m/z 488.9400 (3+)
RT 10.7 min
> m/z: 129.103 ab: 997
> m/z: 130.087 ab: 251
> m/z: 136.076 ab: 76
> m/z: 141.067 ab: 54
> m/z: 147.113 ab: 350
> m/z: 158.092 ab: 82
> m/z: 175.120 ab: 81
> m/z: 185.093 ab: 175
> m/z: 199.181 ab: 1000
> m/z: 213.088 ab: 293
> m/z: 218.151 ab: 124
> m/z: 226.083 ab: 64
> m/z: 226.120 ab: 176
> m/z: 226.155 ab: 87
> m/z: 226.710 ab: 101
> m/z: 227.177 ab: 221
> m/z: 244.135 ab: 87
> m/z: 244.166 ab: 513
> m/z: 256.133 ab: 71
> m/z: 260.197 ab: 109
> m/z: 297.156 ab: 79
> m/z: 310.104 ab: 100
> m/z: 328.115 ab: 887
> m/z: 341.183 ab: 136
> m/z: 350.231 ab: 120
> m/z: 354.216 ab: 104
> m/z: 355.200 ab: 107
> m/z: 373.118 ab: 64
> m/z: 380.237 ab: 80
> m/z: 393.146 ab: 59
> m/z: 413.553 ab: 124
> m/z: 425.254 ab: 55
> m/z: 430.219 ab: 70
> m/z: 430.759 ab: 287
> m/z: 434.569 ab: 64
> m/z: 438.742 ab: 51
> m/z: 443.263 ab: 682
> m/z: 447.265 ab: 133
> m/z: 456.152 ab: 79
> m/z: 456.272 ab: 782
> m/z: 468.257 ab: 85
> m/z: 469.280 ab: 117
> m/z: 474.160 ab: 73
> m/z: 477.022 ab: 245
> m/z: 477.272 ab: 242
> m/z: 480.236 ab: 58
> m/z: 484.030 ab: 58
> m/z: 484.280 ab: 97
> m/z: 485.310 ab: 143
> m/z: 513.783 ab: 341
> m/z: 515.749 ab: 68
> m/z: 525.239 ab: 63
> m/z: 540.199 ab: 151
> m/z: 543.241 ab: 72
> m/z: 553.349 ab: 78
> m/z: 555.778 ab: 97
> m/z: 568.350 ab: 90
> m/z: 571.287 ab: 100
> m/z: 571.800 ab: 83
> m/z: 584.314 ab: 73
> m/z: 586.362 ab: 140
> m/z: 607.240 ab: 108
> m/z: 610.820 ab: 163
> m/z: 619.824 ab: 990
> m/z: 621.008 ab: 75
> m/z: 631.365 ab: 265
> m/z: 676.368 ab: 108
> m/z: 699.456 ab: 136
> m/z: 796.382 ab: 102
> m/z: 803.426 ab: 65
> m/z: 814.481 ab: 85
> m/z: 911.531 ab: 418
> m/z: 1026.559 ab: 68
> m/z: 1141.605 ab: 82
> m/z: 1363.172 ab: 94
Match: ILPDDPDKKPQAK (99%)
Theoretical neutral mass: 1463.7984 Da; Precursor error: -0.2 ppm; Bond coverage: 10 of 12; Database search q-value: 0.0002; Protein: Chromodomain-helicase-DNA-binding protein 1 (CHD1, O14646); Position in protein: 1288-1300; Organism: Homo sapiens; Neutral mass: 1463.798 Da
Fragment annotation:
129.103	y1-H2O
130.087	y1-NH3
147.113	y1
185.093	internal-PD-CO
199.181	a2
213.088	internal-PD
218.151	y2
226.120	internal-PQ
226.155	internal-KP
227.177	b2
297.156	internal-PQA
328.115	internal-PDD
341.183	internal-PDK
350.231	y6^2
354.216	internal-KPQ
413.553	y11^3
425.254	y4-H2O
443.263	y4
447.265	y8-H2O^2
456.272	y8^2
469.280	internal-PDKK
513.783	y9^2
540.199	internal-PDDPD
610.820	y11-H2O^2
619.824	y11^2
676.368	y12^2
699.456	y6
814.481	y7
911.531	y8
1026.559	y9
1141.605	y10

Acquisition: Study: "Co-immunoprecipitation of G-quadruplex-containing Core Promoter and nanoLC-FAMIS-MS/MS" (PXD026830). Organism of origin: Homo sapiens. The study asks how G-quadruplex structures in core promoter DNA influence transcription by identifying nuclear proteins that bind a biotin-labeled G4-forming core promoter DNA. Pull-downs with HEK293T nuclear extract were done with or without the G4-stabilizing ligand TMPyP4 (20 µM). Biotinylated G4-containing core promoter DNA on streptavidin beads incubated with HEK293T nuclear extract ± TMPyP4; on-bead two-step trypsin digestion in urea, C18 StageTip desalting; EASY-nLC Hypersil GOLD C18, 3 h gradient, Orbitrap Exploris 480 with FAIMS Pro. Conditions of this sample: strain: HEK293T; material: nuclear extract; extract: pull-down with biotinylated G4-containing core promoter DNA; treatment: TMPyP4; dose: 20 µM. For digestion, trypsin was used. For these measurements the instrument was Orbitrap Exploris 480 and fragmentation was done by HCD.